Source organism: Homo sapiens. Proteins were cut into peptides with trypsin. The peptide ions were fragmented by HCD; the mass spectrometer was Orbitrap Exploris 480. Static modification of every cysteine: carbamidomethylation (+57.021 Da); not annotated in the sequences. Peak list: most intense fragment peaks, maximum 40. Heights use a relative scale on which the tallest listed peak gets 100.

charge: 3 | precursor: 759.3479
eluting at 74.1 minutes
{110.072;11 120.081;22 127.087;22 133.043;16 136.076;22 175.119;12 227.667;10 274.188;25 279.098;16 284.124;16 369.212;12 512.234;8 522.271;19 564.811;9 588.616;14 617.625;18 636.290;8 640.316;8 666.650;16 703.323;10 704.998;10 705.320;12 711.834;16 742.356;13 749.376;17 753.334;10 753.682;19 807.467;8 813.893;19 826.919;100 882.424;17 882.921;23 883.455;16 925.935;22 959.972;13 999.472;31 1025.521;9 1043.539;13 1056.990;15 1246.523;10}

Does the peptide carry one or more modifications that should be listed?
Modifications to report: none.

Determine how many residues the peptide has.
18 residues in total.

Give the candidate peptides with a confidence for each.
* YDFSHEILRDEESFFGER | 99%

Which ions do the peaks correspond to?
999.472,y16++
882.921,y14++ M+1
120.081,immonium F
925.935,y15++
136.076,immonium Y
753.682,precursor-NH3+++
813.893,y13++
617.625,y15+++
882.424,y14++
749.376,y12++
666.650,y16+++
279.098,b2+
1056.990,y17++
742.356,y6+
175.119,y1+
110.072,immonium H
704.998,y17+++
703.323,b11++
753.334,precursor-H2O+++
636.290,y10++